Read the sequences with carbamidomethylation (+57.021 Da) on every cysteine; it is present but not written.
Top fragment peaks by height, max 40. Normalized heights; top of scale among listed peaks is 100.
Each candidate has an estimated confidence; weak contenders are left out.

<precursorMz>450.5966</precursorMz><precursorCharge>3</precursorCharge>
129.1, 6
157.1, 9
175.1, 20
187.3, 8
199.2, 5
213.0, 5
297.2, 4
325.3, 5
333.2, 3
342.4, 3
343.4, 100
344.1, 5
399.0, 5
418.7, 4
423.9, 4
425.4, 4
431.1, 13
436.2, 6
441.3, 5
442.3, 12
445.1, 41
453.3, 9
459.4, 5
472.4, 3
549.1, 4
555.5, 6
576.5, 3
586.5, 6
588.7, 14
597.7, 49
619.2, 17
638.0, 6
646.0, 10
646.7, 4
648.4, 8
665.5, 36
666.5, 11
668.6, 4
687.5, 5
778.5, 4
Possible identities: {"RPAQPDLIQRR": "almost certain, 99%"}
Matched intensity: 63%; Bonds covered: 8 of 10; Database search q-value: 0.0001; Source protein: LysR family transcriptional regulator (BK022_18770, A0A1S1NXM7); Protein positions: 146-156; Measured neutral mass: 1348.768 Da
Fragment annotation: {"129.1": "a1+", "157.1": "y1-H2O+", "175.1": "y1+", "297.2": "a3+", "325.3": "b3+", "333.2": "b6++", "343.4": "y5++", "436.2": "b4-NH3+", "442.3": "y3-NH3+", "453.3": "b4+", "459.4": "y3+", "549.1": "y9++", "588.7": "b10++ or y10-H2O++", "597.7": "y10++", "665.5": "b6+", "666.5": "b6+ iso1", "778.5": "b7+"}

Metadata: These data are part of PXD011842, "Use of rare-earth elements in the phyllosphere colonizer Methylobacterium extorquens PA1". The biological material was derived from Methylorubrum extorquens PA1. Experimental condition: strain: PA1; material: bacterial cells. Enzyme used for proteolysis: trypsin. Acquired on Orbitrap Fusion with HCD. The fragment scans are low resolution (about ±0.5 m/z).